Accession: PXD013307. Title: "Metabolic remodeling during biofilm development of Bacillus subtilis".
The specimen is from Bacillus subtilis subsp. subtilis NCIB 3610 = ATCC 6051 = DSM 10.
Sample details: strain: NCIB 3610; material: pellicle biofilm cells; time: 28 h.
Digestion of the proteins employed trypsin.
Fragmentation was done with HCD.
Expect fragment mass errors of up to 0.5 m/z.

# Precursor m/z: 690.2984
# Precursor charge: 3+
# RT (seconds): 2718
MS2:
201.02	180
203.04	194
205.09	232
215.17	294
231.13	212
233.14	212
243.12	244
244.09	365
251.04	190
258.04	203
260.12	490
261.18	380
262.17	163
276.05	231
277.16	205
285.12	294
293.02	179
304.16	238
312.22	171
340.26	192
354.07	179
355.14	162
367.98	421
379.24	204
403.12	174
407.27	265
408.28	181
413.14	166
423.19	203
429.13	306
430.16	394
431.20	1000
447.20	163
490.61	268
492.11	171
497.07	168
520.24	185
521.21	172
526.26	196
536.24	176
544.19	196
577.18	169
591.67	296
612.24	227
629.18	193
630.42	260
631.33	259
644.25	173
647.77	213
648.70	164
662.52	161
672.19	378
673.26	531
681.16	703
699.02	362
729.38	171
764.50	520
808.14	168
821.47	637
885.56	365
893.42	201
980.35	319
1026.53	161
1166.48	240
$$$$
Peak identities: 276.05 [y2 +EK], 423.19 [y3 +F], 536.24 [y4 +L], 673.26 [y5 +H], 893.42 [y7 +GY], 447.20 [y7++], 980.35 [y8 +S], 490.61 [y8++], 526.26 [y9++ +A], 1166.48 [y10 +D], 647.77 [y12++ +GA], 205.09 [b2 +M(ox)G], 367.98 [b3 +Y], 497.07 [b4 +E], 644.25 [b5 +F], 699.02 [b13++], 258.04 [y2-H2O]
Best hit: M(ox)GYEFMGADASGYHLFEK, probability 98%
Theoretical neutral mass: 2067.8706 Da; Mass error: +1.3 ppm; Matched intensity: 25%; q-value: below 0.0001; Precursor neutral mass: 2067.873 Da; Order taken from the database: M1-G2, G7-A8, G12-Y13, E17-K18